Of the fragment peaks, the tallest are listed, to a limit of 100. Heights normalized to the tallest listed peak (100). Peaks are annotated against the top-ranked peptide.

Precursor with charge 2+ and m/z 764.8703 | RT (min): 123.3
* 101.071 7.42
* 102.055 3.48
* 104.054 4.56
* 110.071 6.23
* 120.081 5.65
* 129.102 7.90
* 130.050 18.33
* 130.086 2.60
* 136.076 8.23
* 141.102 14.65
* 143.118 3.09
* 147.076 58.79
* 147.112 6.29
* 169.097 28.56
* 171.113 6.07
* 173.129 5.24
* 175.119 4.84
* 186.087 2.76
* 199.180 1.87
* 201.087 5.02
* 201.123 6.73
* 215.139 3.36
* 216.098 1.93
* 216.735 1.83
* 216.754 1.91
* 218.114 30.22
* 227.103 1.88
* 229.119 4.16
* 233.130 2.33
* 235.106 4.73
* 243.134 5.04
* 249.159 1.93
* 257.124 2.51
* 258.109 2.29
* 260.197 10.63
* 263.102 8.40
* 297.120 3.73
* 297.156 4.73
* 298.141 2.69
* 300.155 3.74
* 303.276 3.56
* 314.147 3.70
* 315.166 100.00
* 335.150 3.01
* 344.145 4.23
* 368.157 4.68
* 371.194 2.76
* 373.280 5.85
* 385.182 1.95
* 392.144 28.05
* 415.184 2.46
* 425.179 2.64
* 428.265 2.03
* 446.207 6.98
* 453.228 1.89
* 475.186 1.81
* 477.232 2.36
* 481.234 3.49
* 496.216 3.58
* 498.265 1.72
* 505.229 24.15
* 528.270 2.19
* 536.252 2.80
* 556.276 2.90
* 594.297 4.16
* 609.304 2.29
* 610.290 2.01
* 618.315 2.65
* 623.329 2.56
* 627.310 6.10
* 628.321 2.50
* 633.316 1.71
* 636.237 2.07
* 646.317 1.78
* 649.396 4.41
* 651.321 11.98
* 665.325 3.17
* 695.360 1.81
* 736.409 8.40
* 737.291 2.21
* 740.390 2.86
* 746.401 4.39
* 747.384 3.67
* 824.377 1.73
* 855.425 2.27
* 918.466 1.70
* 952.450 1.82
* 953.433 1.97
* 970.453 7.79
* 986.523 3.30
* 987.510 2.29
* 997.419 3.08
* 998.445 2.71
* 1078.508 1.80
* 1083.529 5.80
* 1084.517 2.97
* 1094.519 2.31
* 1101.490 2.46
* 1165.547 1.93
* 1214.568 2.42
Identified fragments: 147.076 is y1, 218.114 is y2, 315.166 is y3, 446.207 is y4, 243.134 is b2, 371.194 is b3, 556.276 is b5, 627.310 is b6, 740.390 is b7, 855.425 is b8, 970.453 is b9, 1083.529 is b10, 1214.568 is b11, 130.050 is y1-17, 201.087 is y2-17, 297.156 is y3-18, 298.141 is y3-17, 1084.517 is y10-17, 609.304 is b6-18, 610.290 is b6-17, 952.450 is b9-18, 953.433 is b9-17, 215.139 is a2, 141.102 is int. PA-28, 169.097 is int. PA, 186.087 is int. QG, 201.123 is int. ID-28, 229.119 is int. ID, 257.124 is int. GQA, 258.109 is int. EQ, 300.155 is int. AID, 314.147 is int. QGQ, 344.145 is int. IDD, 385.182 is int. QGQA, 415.184 is int. AIDD, 475.186 is int. DDLM, 101.071 is immonium Q, 102.055 is immonium E, 104.054 is immonium M
Peptide call: LEQGQAIDDLMPAQ
Estimated confidence: 99%
Other candidates: none close
Modified residues: none
Calculated mass: 1527.7239 Da
Mass error: +1.4 ppm
Bonds covered: 11 of 13
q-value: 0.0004
Protein: Creatine kinase B-type (CKB, P12277)
Position in protein: 367-380
Taxon: Homo sapiens
Observed mass: 1527.726 Da
Residues whose order the peaks leave open: L1-E2, G4-Q5

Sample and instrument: The sample originates from Homo sapiens. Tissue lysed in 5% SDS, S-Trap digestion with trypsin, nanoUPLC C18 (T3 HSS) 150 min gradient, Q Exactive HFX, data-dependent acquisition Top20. Sample conditions: material: brain tissue; clinical group: idiopathic Parkinson's disease. Proteolytic enzyme: trypsin. Fragmentation | HCD.